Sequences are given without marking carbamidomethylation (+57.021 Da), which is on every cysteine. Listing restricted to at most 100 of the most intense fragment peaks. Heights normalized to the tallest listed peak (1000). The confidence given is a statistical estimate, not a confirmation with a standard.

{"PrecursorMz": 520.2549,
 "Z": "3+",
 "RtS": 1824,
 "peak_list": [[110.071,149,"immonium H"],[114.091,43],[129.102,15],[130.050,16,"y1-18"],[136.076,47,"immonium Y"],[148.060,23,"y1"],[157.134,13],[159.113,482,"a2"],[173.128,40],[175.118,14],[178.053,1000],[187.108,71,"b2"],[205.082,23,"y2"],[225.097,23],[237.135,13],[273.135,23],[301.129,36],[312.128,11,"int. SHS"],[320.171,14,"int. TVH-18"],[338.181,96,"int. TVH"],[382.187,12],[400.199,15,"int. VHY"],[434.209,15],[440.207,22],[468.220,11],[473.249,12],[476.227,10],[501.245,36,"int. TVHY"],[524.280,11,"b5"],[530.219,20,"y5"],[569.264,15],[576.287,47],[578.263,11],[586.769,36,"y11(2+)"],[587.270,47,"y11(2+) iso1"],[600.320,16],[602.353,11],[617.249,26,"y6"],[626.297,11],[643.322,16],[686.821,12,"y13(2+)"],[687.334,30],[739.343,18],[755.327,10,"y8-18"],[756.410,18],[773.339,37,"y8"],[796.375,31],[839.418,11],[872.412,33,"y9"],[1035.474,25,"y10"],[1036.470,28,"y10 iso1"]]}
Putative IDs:
- SVTVHYVGVSHSTGE (prob. 99%)
Mods: none
Formula: C67H103N19O24
Precursor error: +0.3 ppm
Matched intensity: 45%
Bonds covered: 9 of 14
Precursor neutral mass: 1557.743 Da
Termini: one end was not made by the enzyme
Residues the ladder does not order: S1-V2, T3-V4, G8-V9, H11-T13

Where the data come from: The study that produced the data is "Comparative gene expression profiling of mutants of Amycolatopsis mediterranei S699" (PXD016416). Organism of origin: Amycolatopsis mediterranei S699. Proteins were cut into peptides with trypsin. Instrument | Q Exactive.